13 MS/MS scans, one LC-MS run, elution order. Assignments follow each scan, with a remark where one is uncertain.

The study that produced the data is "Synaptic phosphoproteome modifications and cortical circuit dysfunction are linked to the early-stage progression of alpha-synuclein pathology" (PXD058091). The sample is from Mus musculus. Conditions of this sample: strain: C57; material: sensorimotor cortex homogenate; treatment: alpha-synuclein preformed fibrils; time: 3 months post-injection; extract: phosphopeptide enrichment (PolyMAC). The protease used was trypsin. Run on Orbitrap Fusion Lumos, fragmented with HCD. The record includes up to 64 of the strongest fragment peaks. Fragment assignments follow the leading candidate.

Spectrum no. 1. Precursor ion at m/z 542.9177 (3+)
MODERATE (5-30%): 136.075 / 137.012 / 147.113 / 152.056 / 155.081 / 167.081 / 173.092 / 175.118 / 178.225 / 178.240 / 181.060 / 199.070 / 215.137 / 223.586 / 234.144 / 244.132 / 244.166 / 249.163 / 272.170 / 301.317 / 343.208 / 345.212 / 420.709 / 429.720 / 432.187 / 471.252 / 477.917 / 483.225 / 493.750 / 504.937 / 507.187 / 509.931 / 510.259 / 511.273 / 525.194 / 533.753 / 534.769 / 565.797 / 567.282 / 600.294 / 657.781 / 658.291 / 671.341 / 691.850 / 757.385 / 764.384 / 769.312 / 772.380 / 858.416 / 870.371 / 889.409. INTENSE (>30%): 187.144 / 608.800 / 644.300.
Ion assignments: y1 +K at 147.113, y3 +PT at 345.212, y7 at 769.312, y8 +T at 870.371, b6 at 644.300, b7 +I at 757.385, b8(2+) +T at 429.720, y5-H3PO4 at 471.252, y6-H3PO4 at 600.294, y7-H3PO4 at 671.341, y8-H3PO4 at 772.380, y9-H2O(2+) at 483.225, b8-H2O(2+) at 420.709, precursor-H3PO4(3+) at 510.259
Candidate: RSPSTDITAEGS(+79.97)PTK (prob. 95%)
Molecular formula: C63H108N19O29P | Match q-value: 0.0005

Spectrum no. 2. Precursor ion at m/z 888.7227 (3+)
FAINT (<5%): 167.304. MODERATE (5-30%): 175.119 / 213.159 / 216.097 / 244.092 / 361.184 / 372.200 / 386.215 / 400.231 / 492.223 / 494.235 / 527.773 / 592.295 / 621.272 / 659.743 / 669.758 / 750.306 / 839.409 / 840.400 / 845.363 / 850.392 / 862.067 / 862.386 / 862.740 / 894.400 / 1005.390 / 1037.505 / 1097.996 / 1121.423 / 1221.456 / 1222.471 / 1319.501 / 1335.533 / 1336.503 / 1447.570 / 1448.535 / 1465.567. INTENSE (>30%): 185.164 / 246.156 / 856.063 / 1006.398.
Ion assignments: y1 +R at 175.119, y2 +A at 246.156, y4 +PG at 400.231, y8(2+) at 386.215, y11(2+) +PGE at 527.773, y12(2+) +E at 592.295, b2 +SQ at 216.097, b3 +R at 372.200, y11-NH3 at 1037.505, y21-H3PO4(2+) at 1097.996, precursor-H3PO4(3+) at 856.063, internal GEG at 244.092
Candidate: SQRPS(+79.97)LEEESEEEPGEGGTRPGAR (prob. 55%); else SQRPSLEEES(+79.97)EEEPGEGGTRPGAR (prob. 30%)
The doubt is over which residue is modified.

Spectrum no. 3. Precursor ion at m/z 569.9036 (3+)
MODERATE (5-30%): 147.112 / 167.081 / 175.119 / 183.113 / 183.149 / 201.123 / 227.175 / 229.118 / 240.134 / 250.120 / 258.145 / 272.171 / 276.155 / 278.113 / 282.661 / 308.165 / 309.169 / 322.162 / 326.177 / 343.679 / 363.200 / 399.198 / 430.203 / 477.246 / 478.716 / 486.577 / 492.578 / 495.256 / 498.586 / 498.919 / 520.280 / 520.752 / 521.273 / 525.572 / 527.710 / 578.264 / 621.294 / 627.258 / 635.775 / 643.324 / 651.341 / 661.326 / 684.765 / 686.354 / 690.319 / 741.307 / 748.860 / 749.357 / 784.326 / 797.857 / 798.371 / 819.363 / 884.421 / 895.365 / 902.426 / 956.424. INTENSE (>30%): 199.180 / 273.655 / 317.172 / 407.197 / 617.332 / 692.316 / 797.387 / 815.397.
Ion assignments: y1 +K at 147.112, y2 +E at 276.155, y3 +M at 407.197, y4 +L at 520.280, y5 +P at 617.332, y5(2+) at 309.169, y6 +S(+79.97) at 784.326, b2 +EV at 229.118, y2-H2O at 258.145, y6-H3PO4 at 686.354, y6-H3PO4(2+) at 343.679, y7-H3PO4 at 815.397, y7-H2O at 895.365, y8-H3PO4 at 902.426, y11-H3PO4(2+) at 627.258, a2 at 201.123
Candidate: EVKSS(+79.97)PSES(+79.97)PLMEK (prob. 80%); else EVKS(+79.97)SPSES(+79.97)PLMEK (prob. 15%)
The doubt is over which residue is modified.

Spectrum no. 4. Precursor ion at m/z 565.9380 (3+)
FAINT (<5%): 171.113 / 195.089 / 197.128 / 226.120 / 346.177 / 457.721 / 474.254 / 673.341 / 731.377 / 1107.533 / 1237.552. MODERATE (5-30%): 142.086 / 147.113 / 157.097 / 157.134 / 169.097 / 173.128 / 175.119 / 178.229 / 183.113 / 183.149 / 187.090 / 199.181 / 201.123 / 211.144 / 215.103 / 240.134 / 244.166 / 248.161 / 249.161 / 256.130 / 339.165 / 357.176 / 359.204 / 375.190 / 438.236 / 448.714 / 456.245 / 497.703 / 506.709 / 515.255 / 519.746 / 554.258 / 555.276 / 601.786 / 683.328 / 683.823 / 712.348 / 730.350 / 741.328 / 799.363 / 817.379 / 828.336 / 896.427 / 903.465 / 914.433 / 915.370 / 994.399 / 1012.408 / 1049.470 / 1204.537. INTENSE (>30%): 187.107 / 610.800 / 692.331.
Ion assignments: y1 +R at 175.119, y3 +PS at 359.204, y8 at 828.336, y9 +S at 915.370, y10 +P at 1012.408, y10(2+) at 506.709, b2 +VT at 201.123, b4 +SS at 375.190, b5 +V at 474.254, y5-H3PO4 at 515.255, y8-H3PO4 at 730.350, y9-H3PO4 at 817.379, y10-H3PO4 at 914.433, y10-H2O at 994.399, y10-H3PO4(2+) at 457.721, y10-H2O(2+) at 497.703, y12-H2O at 1204.537, b2-H2O at 183.113, b4-H2O at 357.176, b5-H2O at 456.245, a2 at 173.128
Candidate: VTSSVPLPSGGTSS(+79.97)PSR (prob. 75%); else VTSSVPLPSGGTS(+79.97)SPSR (prob. 20%)
The doubt is over which residue is modified.

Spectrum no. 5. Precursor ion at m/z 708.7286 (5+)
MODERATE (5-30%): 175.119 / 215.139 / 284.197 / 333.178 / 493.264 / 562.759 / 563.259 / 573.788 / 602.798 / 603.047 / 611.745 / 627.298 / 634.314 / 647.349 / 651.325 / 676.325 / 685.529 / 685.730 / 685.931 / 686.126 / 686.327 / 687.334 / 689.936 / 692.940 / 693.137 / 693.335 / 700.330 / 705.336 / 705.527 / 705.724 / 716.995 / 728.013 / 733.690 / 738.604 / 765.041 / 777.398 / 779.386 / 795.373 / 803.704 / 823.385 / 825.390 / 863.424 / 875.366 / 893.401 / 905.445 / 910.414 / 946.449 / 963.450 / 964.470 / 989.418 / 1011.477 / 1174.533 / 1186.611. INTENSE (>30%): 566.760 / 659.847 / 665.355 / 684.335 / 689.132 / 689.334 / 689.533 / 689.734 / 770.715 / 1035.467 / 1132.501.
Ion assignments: y5 at 493.264, y8 +NTD at 823.385, y10 +PD at 1035.467, y11 +P at 1132.501, y11(2+) at 566.760, b11(2+) at 611.745, b19(3+) at 716.995, y13-H2O(2+) at 687.334, b6-H3PO4 at 665.355, b6-H3PO4(2+) at 333.178, b11-H3PO4(2+) at 562.759, precursor-H3PO4(5+) at 689.132, precursor-NH3(5+) at 705.336, b11-H3PO4(2+) 13C at 563.259, precursor-H3PO4(5+) 13C at 689.334, precursor-H3PO4(5+) 13C2 at 689.533, precursor-H3PO4(5+) 13C3 at 689.734
Candidate: RERPGS(+79.97)TGEGDLVSLRENDMKPPDNTDSASTK (prob. 55%)

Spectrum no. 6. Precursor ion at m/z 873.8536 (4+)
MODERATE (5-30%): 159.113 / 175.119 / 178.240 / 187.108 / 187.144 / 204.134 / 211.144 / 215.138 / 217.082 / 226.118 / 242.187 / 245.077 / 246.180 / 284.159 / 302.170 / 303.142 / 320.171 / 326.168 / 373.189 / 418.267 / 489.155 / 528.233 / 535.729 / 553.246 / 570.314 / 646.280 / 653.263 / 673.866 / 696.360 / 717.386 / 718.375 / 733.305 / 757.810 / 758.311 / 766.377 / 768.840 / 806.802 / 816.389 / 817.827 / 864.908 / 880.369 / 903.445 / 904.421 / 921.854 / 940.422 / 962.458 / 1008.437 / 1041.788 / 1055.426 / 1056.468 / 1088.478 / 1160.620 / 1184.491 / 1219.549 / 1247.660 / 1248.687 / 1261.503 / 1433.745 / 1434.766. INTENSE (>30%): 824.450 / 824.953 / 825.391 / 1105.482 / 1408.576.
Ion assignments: y1 +R at 175.119, y5 at 646.280, y6 +S at 733.305, y7 +F at 880.369, y8 +Q at 1008.437, y9 +P at 1105.482, y9(2+) at 553.246, y18(2+) at 1055.426, b2 +YR at 320.171, b4 +HL at 570.314, b13(2+) at 806.802, b2-NH3 at 303.142, b6-H3PO4 at 696.360, b7-H3PO4 at 825.391, b8-H3PO4 at 940.422, b9-H3PO4(2+) at 528.233, b10-H3PO4 at 1184.491, b13-H3PO4(2+) at 757.810, internal PQF at 373.189, b13-H3PO4(2+) 13C at 758.311
Candidate: YRHLGS(+79.97)EDDETNDEESSTEIPQFSSC(+57.02)SHR (prob. 98%)
Molecular formula: C138H207N42O61PS | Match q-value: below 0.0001

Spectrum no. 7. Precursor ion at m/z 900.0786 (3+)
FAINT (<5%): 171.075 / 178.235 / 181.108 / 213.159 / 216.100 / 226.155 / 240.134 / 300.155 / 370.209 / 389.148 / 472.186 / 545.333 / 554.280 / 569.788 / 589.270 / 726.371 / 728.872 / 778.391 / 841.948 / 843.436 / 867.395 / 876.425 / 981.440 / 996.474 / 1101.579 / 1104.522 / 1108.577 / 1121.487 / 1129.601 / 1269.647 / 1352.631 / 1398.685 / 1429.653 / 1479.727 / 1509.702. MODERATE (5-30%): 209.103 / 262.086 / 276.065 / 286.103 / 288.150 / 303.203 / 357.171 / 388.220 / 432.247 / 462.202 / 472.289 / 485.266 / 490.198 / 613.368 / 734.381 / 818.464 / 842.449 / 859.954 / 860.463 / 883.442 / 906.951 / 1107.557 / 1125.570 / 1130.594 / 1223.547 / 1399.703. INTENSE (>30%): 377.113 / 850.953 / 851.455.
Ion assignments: y4 at 388.220, y6 +PK at 613.368, y8 +SS(+79.97) at 867.395, y11 +PVC(+57.02) at 1223.547, b2 +TC(+57.02) at 262.086, b3 +D at 377.113, b4 +I at 490.198, b5 +V at 589.270, y4-H2O at 370.209, y11-H3PO4 at 1125.570, b4-H2O at 472.186, a4 at 462.202, internal IEG at 300.155, internal C(+57.02)DI at 389.148
Candidate: TC(+57.02)DIVIEGSQSPTSPVC(+57.02)SS(+79.97)PKPGSK (prob. 70%); else TC(+57.02)DIVIEGSQSPTSPVC(+57.02)S(+79.97)SPKPGSK (prob. 20%)
The doubt is over which residue is modified.

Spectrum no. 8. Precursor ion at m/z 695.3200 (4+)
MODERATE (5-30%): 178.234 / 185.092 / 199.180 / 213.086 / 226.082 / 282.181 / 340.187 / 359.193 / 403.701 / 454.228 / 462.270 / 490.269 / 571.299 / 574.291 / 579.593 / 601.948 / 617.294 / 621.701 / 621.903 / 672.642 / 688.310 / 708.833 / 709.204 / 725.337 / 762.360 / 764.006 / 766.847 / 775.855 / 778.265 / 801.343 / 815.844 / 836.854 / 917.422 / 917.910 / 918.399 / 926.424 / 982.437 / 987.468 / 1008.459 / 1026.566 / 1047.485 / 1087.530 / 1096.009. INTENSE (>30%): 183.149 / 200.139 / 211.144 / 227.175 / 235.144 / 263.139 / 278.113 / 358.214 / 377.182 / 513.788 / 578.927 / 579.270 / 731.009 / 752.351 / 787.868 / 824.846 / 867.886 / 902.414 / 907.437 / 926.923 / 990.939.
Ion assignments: y3 +PDK at 359.193, y14(2+) at 801.343, y15(2+) +A at 836.854, y16(2+) +Y at 918.399, b2 +VY at 263.139, b3 +N at 377.182, b4 +I at 490.269, y8-H3PO4 at 907.437, y8-H3PO4(2+) at 454.228, y13-H3PO4(2+) at 708.833, y14-H3PO4(2+) at 752.351, y15-H3PO4(2+) at 787.868, y17-H3PO4(2+) at 926.424, y19-H3PO4(2+) at 1047.485, y20-H3PO4(2+) at 1096.009, b18-NH3(2+) at 990.939, a2 at 235.144, a4 at 462.270, internal PLE at 340.187, internal PLENY at 617.294, y17-H3PO4(2+) 13C at 926.923
Candidate: VYNIPLENYASGSDHLGS(+79.97)HERPDK (prob. 85%)
Molecular formula: C117H177N34O43P | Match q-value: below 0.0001

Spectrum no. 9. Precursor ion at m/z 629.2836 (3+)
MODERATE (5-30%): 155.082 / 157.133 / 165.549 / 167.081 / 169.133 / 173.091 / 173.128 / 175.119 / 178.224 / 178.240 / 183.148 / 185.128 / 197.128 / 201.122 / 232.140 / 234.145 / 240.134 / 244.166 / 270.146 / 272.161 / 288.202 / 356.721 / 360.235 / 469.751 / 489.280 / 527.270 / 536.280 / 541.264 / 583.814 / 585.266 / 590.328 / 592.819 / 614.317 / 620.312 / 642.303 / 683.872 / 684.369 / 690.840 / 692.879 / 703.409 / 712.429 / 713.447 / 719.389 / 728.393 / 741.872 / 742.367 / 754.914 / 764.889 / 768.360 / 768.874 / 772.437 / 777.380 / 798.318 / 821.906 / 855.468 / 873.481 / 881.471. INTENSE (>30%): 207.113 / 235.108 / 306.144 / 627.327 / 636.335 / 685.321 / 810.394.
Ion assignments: y1 +R at 175.119, y2 +G at 232.140, y3 +K at 360.235, y4 +E at 489.280, y5 +T at 590.328, y6 +L at 703.409, b2 +YA at 235.108, b3 +A at 306.144, y7-H3PO4 at 772.437, y8-H3PO4 at 873.481, y10-H3PO4(2+) at 585.266, y12-H3PO4(2+) at 685.321, y14-H3PO4(2+) at 777.380, a2 at 207.113, internal ALS at 272.161
Candidate: YAALSLS(+79.97)ETS(+79.97)LTEKGR (prob. 80%); else YAALSLS(+79.97)ET(+79.97)SLTEKGR (prob. 10%)
The doubt is over which residue is modified.

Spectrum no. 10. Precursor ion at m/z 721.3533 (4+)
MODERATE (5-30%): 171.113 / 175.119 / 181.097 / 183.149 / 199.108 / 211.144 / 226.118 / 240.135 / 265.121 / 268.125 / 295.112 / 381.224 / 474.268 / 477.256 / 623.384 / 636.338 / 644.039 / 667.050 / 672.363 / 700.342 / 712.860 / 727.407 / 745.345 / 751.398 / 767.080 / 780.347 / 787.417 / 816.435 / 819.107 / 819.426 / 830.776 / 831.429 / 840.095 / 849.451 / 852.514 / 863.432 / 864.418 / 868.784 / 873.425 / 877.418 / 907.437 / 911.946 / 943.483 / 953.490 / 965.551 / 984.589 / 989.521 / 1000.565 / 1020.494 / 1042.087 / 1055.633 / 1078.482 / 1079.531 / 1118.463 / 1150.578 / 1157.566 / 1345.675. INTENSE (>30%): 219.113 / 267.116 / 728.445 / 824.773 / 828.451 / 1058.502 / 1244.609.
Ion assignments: y1 +R at 175.119, y6 at 728.445, y8 +QK at 984.589, y9 +A at 1055.633, y14(2+) at 852.514, y16(2+) +PE at 965.551, y16(3+) at 644.039, y19(3+) +TTS(+79.97) at 767.080, y22(3+) +SSD at 863.432, b2 +YM at 295.112, a2 at 267.116
Candidate: YMSSDTTS(+79.97)PELREHLAQKPVFLPR (prob. 45%); else YMS(+79.97)SDTTSPELREHLAQKPVFLPR (prob. 15%); else YMSS(+79.97)DTTSPELREHLAQKPVFLPR (prob. 15%); else YMSSDT(+79.97)TSPELREHLAQKPVFLPR (prob. 10%)
The doubt is over which residue is modified.

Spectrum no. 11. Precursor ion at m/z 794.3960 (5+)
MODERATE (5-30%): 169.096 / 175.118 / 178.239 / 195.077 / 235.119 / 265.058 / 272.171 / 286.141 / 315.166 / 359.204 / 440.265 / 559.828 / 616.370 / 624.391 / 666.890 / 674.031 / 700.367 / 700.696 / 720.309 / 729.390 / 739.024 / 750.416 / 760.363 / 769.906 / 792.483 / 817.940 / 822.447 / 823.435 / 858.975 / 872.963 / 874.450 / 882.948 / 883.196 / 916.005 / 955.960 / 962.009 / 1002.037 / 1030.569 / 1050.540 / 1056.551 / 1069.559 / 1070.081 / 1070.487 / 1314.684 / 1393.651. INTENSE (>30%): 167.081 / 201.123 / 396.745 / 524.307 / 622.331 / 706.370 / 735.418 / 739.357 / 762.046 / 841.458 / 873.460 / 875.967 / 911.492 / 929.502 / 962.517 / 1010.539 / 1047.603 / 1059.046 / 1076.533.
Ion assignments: y1 +R at 175.118, y3 +PS at 359.204, y6 +PPS(+79.97) at 720.309, b14 at 1314.684, b15(2+) +P at 706.370, b17(2+) +PH at 823.435, b18(2+) +V at 872.963, b19(2+) +I at 929.502, y6-H3PO4 at 622.331, y7-H3PO4 at 735.418, y8-H3PO4 at 822.447, y10-H3PO4 at 1056.551, y16-H3PO4(2+) at 817.940, b22-H3PO4(2+) at 1069.559, internal DGL at 286.141, internal GSVA at 315.166, b18(2+) 13C at 873.460
Candidate: GDGLVAPRPGSVAHPPHVIPNS(+79.97)PPSTPVPHSLPPS(+79.97)PSR (prob. 85%)
Molecular formula: C170H269N51O55P2 | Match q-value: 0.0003

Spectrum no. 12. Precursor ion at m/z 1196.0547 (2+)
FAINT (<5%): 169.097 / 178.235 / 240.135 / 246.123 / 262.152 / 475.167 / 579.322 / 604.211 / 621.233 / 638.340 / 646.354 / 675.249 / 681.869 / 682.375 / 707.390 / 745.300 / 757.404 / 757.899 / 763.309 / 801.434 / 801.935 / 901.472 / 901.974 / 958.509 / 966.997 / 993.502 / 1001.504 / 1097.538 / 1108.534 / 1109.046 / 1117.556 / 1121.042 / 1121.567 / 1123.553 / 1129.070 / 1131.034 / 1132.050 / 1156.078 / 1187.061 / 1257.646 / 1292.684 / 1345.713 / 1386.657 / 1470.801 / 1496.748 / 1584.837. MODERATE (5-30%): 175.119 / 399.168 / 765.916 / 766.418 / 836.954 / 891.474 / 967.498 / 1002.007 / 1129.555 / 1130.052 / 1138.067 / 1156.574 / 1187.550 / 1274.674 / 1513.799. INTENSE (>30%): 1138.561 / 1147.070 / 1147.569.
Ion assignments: y1 +R at 175.119, y2 +S at 262.152, y5 +GFL at 579.322, y6 +Q at 707.390, y8 +PS at 891.474, y11(2+) +PFR at 646.354, y12(2+) +A at 681.869, y14(2+) +PA at 765.916, y15(2+) +A at 801.434, y16(2+) +A at 836.954, y17(2+) +E at 901.472, y18(2+) +M at 966.997, y11-NH3 at 1274.674, y12-NH3 at 1345.713, y14-NH3 at 1513.799, y14-NH3(2+) at 757.404, y15-NH3 at 1584.837, y19-H3PO4(2+) at 1001.504, b5-H3PO4 at 621.233, b7-H3PO4 at 763.309, precursor-H3PO4(2+) at 1147.070, precursor-H2O(2+) at 1187.061, precursor-NH3(2+) at 1187.550, internal AAP at 240.135, y12(2+) 13C at 682.375, y14-NH3(2+) 13C at 757.899, y14(2+) 13C at 766.418, y15(2+) 13C at 801.935, y17(2+) 13C at 901.974, y18(2+) 13C at 967.498, y19-H3PO4(2+) 13C at 1002.007
Candidate: QYS(+79.97)MEAAPAAPFRPSQGFLSR (prob. 99%)
Molecular formula: C103H156N29O33PS | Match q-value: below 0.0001

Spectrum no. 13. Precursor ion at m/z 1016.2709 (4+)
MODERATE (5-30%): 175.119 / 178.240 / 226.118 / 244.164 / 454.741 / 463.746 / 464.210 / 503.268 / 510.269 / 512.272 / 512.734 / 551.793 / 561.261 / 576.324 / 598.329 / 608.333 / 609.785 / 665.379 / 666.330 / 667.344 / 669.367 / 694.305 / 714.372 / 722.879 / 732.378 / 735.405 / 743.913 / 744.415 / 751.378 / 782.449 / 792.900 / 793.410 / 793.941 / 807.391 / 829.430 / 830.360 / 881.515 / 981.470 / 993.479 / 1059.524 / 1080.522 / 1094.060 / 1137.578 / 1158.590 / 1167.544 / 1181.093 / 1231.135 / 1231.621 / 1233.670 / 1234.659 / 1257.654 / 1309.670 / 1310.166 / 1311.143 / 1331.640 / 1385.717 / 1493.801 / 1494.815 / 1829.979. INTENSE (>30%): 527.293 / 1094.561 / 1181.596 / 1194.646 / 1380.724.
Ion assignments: y1 +R at 175.119, y5 at 527.293, y6 +A at 598.329, y7 +A at 669.367, y8 +I at 782.449, y9 +V at 881.515, y12 +PSE at 1194.646, y13 +W at 1380.724, y14 +L at 1493.801, y21(2+) at 1094.060, y22(2+) +S at 1137.578, y23(2+) +S at 1181.093, y26(2+) +GTV at 1309.670, b7 at 830.360, b8(2+) +P at 464.210, b9(2+) +P at 512.734, b10(2+) +P at 561.261, b11(2+) +P at 609.785, b12 +L at 1331.640, b12(2+) at 666.330, b13(2+) +L at 722.879, b14(2+) +G at 751.378, y5-NH3 at 510.269, b7-H3PO4 at 732.378, b8-H3PO4 at 829.430, b9-H3PO4(2+) at 463.746, b10-H3PO4(2+) at 512.272, b12-H3PO4 at 1233.670, b15-H2O(2+) at 792.900, b27-H3PO4(2+) at 1385.717, internal PQ at 226.118, internal PPRPQ at 576.324, y21(2+) 13C at 1094.561, y23(2+) 13C at 1181.596, y26(2+) 13C at 1310.166, y14 13C at 1494.815
Candidate: SS(+79.97)PPRPQPPPPLLGTVSSPSSSPTHLWPSEVIAAPPSAR (prob. 90%); else S(+79.97)SPPRPQPPPPLLGTVSSPSSSPTHLWPSEVIAAPPSAR (prob. 5%)
The doubt is over which residue is modified.
Molecular formula: C179H282N49O57P